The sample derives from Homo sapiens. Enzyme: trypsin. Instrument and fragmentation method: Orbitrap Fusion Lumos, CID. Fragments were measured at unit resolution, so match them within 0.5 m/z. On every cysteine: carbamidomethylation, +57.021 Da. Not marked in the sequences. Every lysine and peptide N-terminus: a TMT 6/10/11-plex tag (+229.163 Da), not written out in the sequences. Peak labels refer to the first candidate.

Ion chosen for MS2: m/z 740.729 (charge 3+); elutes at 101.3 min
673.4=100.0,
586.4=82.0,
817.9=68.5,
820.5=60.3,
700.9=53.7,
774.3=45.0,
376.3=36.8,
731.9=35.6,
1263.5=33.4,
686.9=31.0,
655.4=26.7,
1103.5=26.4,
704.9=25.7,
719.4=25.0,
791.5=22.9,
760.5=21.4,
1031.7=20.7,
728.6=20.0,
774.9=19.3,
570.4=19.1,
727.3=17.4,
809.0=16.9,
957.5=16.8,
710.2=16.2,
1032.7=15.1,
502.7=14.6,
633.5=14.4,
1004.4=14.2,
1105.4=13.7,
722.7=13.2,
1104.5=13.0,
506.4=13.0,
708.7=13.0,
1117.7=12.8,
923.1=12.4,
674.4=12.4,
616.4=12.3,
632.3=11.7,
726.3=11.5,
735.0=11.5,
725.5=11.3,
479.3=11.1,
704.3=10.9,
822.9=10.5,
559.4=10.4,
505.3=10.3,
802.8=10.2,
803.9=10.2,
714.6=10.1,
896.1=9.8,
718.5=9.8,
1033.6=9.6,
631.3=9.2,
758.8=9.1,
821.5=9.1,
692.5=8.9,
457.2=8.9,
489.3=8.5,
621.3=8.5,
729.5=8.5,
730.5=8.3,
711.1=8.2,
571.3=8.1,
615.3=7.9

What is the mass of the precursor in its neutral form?
Neutral mass: 2219.165 Da; formula: (m/z − 1.00728) × 3.

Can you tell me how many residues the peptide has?
The peptide is 15 residues long.

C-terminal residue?
K (lysine).

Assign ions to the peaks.
  673.4 y4
  586.4 y3
  817.9 b12^2+
  820.5 y5
  700.9 b10^2+
  774.3 b11^2+
  376.3 y1
  1263.5 b9
  655.4 y4-H2O
  1103.5 b8
  809.0 b12-H2O^2+
  957.5 y6
  502.7 b7^2+
  1004.4 b7
  1104.5 b8 13C
  1117.7 y7
  923.1 b14^2+
  674.4 y4 13C
  616.4 b4
  632.3 b9^2+
  735.0 precursor-H2O^3+
  479.3 y6^2+
  559.4 y7^2+
  802.8 y11^2+
  896.1 y13^2+
  821.5 y5 13C
  489.3 y2

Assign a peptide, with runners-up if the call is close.
SISVNNCVCHFSPLK
Certainty: almost certain

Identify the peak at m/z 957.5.
The peak at m/z 957.5 belongs to y6, i.e. the last 6 residues (HFSPLK), charge 1+.